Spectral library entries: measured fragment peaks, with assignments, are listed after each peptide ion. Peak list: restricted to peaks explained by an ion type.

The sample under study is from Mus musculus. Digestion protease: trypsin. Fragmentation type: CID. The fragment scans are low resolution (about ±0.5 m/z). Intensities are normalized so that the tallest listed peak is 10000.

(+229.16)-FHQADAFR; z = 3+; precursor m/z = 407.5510
175.11(402) (y1)
257.71(960) (b2^2)
321.82(6943) (b3^2 or y2)
345.24(4788) (y6-H2O^2)
354.15(1112) (y6^2)
357.16(2949) (b4^2)
377.26(471) (b1)
393.19(1263) (y3)
394.17(329) (y3 M+1)
401.86(10000) (parent-H2O^3)
414.75(1168) (b5^2)
450.18(454) (b6^2)
486.19(310) (a2)
508.20(3135) (y4)
514.18(5439) (b2)
579.08(3259) (y5)
580.04(737) (y5 M+1)
707.24(557) (y6)
Match probability: 99%

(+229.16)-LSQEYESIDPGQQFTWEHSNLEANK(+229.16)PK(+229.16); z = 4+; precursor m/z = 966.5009
473.21(308) (y2)
687.25(404) (b4)
798.78(1036) (y10^2)
850.31(178) (b5)
857.52(10000) (y18^3)
979.38(247) (b6)
980.36(161) (b6 M+1)
1006.95(1091) (y13^2)
1066.39(160) (b7)
1080.55(941) (y14^2)
1144.65(596) (y6)
1179.42(260) (b8)
1180.41(230) (b8 M+1)
1277.40(231) (b9-NH3)
1294.47(1927) (b9 or b20-H2O^2)
1295.48(2317) (b20-NH3^2)
Match probability: 99%

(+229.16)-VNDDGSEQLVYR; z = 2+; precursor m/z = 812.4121
301.28(442) (a1)
321.23(443) (y2-NH3)
329.32(878) (b1)
443.31(543) (b2)
558.25(6484) (b3)
673.23(8047) (b4)
674.34(387) (b4 M+1)
678.35(2568) (y5)
800.21(406) (b6-NH3)
803.75(7305) (parent-H2O^2)
817.24(399) (b6)
946.32(1746) (b7)
951.51(10000) (y8)
1066.56(7627) (y9)
1074.46(1199) (b8)
1181.42(511) (y10)
1187.47(1088) (b9)
1286.69(1918) (b10)
1295.68(2993) (y11)
1449.59(1102) (b11)
Match probability: 99%

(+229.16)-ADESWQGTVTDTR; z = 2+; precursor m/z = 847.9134
276.18(3232) (y2)
301.26(238) (b1)
416.23(1848) (b2)
545.31(903) (b3)
632.24(558) (b4)
749.24(898) (y7)
818.22(605) (b5)
838.99(3752) (parent-H2O^2)
877.50(304) (y8)
946.28(1133) (b6)
1003.29(238) (b7)
1063.69(414) (y9)
1104.46(386) (b8)
1150.50(1111) (y10)
1185.49(316) (b9-H2O)
1203.68(745) (b9)
1279.68(2155) (y11)
1304.51(291) (b10)
1394.46(302) (y12)
1401.52(366) (b11-H2O)
1419.76(10000) (b11)
Match probability: 99%